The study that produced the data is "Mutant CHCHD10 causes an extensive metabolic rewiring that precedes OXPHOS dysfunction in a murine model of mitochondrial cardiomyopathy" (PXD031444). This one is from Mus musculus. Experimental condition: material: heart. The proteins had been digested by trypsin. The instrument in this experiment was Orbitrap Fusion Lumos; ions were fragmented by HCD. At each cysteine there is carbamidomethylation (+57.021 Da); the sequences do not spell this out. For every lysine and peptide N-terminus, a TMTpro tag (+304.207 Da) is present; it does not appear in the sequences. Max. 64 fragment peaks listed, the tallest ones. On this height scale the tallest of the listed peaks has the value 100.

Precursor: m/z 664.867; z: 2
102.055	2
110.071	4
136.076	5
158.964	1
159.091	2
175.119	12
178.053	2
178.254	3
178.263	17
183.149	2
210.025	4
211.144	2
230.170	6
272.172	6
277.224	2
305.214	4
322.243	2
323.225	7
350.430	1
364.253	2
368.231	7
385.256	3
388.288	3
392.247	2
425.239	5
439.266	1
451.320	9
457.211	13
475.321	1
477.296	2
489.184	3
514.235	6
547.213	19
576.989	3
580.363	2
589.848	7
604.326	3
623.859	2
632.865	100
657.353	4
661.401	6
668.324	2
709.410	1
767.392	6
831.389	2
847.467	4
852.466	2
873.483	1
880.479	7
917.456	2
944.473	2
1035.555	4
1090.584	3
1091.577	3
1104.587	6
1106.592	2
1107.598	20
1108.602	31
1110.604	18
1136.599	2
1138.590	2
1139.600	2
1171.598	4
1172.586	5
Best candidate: SM[+15.9949]EYLPLR (90%)
Mods: oxidation on M2; Chemical formula: C53[13C]7H98N12[15N]2O17S; Theoretical neutral mass: 1327.7131 Da; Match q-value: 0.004; Protein's organism: Mus musculus; Observed mass: 1327.719 Da; Order taken from the database: M2-E3, P6-L7
Peak annotations:
632.865: parent-CH4SO^2+
175.119: y1
880.479: b5-CH4SO
368.231: y3-NH3
767.392: b4-CH4SO
661.401: y5
136.076: Imm-Y
305.214: intact tag
385.256: y3
604.326: b3-CH4SO
364.253: a1
668.324: b3
1136.599: b7-H2O
392.247: b1
944.473: b5
831.389: b4
102.055: Imm-E
873.483: y7-CH4SO